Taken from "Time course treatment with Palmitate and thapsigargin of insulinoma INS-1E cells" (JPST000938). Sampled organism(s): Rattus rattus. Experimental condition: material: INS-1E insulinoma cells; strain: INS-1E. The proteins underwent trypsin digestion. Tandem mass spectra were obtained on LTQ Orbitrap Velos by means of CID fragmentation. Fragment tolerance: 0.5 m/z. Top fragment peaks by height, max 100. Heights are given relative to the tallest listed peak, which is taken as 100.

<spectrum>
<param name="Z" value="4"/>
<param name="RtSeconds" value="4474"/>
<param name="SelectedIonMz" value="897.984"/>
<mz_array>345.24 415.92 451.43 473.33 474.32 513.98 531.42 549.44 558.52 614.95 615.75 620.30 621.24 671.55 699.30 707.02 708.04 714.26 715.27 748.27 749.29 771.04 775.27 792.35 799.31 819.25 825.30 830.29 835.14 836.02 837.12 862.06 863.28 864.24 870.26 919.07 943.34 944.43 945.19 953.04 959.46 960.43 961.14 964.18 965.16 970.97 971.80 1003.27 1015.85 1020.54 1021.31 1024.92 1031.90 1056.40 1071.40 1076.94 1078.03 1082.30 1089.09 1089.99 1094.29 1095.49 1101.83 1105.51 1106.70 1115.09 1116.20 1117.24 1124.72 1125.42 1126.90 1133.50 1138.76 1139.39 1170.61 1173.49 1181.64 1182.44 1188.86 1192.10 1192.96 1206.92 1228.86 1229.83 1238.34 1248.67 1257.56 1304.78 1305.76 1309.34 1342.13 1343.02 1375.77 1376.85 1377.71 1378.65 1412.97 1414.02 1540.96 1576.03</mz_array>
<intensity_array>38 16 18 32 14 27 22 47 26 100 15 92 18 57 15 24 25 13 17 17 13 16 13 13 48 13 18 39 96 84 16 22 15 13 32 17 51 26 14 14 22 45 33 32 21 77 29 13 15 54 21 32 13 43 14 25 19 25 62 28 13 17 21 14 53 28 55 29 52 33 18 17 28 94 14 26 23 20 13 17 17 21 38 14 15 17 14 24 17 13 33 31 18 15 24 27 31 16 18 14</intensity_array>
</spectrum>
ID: (+304.21)-LINNAITALLAQEGDVVASNAELESQFQAVR
Posterior probability: 0.99
Chemical formula: C149[13C]7H258N43[15N]O52
Calculated monoisotopic mass: 3587.9102 Da
Backbone bonds with an ion: 17 of 30
Order not shown by the fragments: L1-I2, N3-A5, T7-L10, G14-V16, S19-A21, E22-L23, A29-R31
Identified fragments: y3 +AVR at 345.24, y4 +Q at 473.33, y5 +F at 620.30, y6 +Q at 748.27, y7 +S at 835.14, y8 +E at 964.18, y14^2 at 775.27, y18^2 at 960.43, y19^2 +E at 1024.92, y20^2 +Q at 1089.09, y21^2 +A at 1124.72, b2 +(+304.21)-LI at 531.42, b5 +NNA at 830.29, b6 +I at 943.34, b12 at 1540.96, b16^2 at 970.97, b17^2 +V at 1020.54, b18^2 +A at 1056.40, b21^2 +SNA at 1192.10, b24^2 +ELE at 1377.71, y5 iso1 at 621.24, b6 iso1 at 944.43, y8 iso1 at 965.16